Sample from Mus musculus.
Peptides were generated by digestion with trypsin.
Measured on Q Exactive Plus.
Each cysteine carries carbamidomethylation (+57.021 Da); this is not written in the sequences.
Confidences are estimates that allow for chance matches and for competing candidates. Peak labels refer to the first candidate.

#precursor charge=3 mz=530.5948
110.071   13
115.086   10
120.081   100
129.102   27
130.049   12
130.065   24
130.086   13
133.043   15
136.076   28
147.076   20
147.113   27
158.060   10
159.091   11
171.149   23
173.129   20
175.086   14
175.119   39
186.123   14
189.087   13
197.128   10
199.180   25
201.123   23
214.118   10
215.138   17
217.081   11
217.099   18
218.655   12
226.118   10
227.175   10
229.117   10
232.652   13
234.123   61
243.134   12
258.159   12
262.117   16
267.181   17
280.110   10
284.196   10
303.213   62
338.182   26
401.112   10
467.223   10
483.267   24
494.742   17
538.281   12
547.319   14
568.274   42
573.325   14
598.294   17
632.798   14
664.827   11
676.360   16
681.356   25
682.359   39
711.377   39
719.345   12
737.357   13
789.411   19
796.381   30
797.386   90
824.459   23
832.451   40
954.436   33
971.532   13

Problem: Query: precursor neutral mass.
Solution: Multiplying (m/z − 1.00728) by 3 gives a neutral mass of 1588.763 Da.

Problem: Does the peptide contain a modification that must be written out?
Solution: No, nothing to report.

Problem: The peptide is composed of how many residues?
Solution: Residues: 14.

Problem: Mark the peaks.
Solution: 110.071: H immonium; 120.081: F immonium; 129.102: y1-18; 130.086: y1-17; 133.043: C(cam) immonium; 147.113: y1; 173.129: a2; 201.123: b2; 483.267: y5; 598.294: y6; 711.377: y7; 824.459: y8; 971.532: y9

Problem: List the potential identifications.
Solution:
  LSEECFILDHGAAK 99%

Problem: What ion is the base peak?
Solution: You are looking at F immonium at m/z 120.081, which corresponds to the immonium ion of phenylalanine.

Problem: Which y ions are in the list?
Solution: y1, y5, y6, y7, y8 and y9.

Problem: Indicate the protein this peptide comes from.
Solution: Scinderin (Scin, Q60604), residues 278 to 291.

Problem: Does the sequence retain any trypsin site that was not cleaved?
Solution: Count: 0.